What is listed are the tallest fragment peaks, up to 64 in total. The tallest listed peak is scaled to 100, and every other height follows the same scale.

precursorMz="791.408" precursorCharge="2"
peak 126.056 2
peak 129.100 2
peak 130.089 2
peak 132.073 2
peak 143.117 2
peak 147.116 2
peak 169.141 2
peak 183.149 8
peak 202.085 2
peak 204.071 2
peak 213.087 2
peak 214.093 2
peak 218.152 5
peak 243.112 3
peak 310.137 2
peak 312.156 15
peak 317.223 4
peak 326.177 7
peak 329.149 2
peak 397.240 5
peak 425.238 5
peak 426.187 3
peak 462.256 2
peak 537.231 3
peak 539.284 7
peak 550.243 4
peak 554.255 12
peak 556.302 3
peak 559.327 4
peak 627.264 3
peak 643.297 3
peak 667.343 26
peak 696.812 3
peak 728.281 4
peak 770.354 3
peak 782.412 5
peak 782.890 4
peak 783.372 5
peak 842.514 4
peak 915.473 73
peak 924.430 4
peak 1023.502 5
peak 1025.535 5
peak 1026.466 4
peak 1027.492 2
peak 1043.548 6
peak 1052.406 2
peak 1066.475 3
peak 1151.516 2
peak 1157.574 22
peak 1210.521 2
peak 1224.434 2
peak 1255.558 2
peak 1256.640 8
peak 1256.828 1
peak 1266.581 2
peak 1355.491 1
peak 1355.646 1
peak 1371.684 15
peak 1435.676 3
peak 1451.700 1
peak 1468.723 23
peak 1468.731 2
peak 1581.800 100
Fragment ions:
- y1-NH3, 130.089
- y1, 147.116
- a2, 183.149
- PD internal, 213.087
- y2, 218.152
- NQ internal, 243.112
- PDV internal, 312.156
- y3, 317.223
- b3, 326.177
- DVN internal, 329.149
- b4, 425.238
- b5, 539.284
- y5, 559.327
- b6, 667.343
- parent-H2O(2+), 782.412
- parent-NH3(2+), 782.890
- y8, 915.473
- b8, 924.430
- b9, 1023.502
- y9, 1043.548
- y10, 1157.574
- y11, 1256.640
- y12, 1371.684
- b13, 1435.676
- y13-NH3, 1451.700
- y13, 1468.723
ID: IPDVNQPC(+57.02)VQNVAK
Confidence in the match: 99%
Runners-up: none
Modifications: carbamidomethylation on C8 | Molecular formula: C67H112N20O22S | Bond coverage: 11 of 13 | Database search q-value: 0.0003 | Protein's organism: Cucumis melo | Precursor neutral mass: 1580.801 Da

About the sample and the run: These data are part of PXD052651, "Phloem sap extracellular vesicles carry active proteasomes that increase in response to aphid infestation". This sample is of Cucumis melo var. momordica origin. The peptides result from digestion with trypsin. Spectrometer: TripleTOF 5600.